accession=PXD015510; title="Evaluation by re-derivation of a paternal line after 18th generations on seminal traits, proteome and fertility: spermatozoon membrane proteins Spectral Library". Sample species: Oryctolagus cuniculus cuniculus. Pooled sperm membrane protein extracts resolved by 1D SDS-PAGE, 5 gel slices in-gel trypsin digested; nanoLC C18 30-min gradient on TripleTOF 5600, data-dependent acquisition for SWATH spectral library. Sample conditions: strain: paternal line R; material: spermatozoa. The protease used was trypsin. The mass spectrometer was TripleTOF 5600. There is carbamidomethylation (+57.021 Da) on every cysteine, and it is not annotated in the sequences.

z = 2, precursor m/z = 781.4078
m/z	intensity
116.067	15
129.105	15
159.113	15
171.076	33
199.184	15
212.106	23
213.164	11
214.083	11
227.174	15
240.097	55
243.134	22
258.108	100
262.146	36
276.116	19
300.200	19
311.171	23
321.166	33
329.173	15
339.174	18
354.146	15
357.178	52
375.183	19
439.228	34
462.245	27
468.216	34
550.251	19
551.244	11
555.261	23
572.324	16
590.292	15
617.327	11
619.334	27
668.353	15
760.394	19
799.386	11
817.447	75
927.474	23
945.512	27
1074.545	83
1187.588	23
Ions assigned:
171.076: b2-H2O
243.134: internal IE
258.108: b3-H2O
276.116: b3
357.178: b4-H2O
375.183: b4
817.447: y8
927.474: y9-H2O
945.512: y9
1074.545: y10
Sequence: STSVIEQGGIQTVDK (confidence 90%)
Mods: none
Chemical formula: C65H112N18O26
Stretches of unproven order: S1-S3, G8-K15